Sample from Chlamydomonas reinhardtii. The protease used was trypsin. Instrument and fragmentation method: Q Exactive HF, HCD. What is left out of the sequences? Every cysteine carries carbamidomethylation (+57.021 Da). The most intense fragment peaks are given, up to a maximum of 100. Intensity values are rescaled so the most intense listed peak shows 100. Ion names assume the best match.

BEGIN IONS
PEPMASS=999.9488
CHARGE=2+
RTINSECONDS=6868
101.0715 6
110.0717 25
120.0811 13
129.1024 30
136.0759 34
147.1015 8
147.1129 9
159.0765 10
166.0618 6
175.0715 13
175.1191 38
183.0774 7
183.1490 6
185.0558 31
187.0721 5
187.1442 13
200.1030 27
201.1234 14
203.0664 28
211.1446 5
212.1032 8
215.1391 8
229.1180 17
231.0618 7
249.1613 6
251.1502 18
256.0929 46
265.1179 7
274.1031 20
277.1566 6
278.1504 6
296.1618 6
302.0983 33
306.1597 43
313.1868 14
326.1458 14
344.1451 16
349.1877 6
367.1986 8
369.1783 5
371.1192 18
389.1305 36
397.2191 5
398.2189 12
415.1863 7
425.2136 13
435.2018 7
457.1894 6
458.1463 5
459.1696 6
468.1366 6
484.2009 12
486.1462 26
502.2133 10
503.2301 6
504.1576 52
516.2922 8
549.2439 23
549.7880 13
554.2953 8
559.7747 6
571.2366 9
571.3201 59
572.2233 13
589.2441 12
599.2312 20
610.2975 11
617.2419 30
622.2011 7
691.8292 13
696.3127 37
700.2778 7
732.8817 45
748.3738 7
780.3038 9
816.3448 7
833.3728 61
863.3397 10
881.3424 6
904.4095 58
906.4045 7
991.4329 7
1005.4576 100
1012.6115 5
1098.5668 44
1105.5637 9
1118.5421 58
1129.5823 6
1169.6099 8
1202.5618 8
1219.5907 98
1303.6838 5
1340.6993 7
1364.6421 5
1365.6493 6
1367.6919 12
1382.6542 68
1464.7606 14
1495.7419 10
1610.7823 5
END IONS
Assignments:
175.1191	y1 +R
306.1597	y2 +M
435.2018	y3 +E
549.2439	y4 +N
696.3127	y5 +F
833.3728	y6 +H
904.4095	y7 +A
1005.4576	y8 +T
503.2301	y8(2+)
1118.5421	y9 +L
559.7747	y9(2+)
1219.5907	y10 +T
610.2975	y10(2+)
1382.6542	y11 +Y
691.8292	y11(2+)
1495.7419	y12 +L
748.3738	y12(2+)
203.0664	b2 +DS
274.1031	b3 +A
389.1305	b4 +D
504.1576	b5 +D
617.2419	b6 +L
780.3038	b7 +Y
816.3448	y6-NH3
1202.5618	y10-NH3
1364.6421	y11-H2O
185.0558	b2-H2O
256.0929	b3-H2O
371.1192	b4-H2O
486.1462	b5-H2O
599.2312	b6-H2O
863.3397	b8-H2O
175.0715	a2
589.2441	a6
991.4329	prec-NH3(2+)
159.0765	int(SA)
187.0721	int(AD)
187.1442	int(TL-CO)
201.1234	int(DL-CO)
215.1391	int(TL)
229.1180	int(DL)
231.0618	int(DD)
249.1613	int(LY-CO)
265.1179	int(YT)
277.1566	int(LY)
302.0983	int(ADD)
344.1451	int(DDL)
110.0717	immonium H
120.0811	immonium F
136.0759	immonium Y
1365.6493	y11-H2O 13C
Suggested sequence: DSADDLYTLTAHFNEMR - very high
Molecular formula: C85H127N23O31S
Error: +2.1 ppm
Intensity explained: 69%
Bond coverage: 15 of 16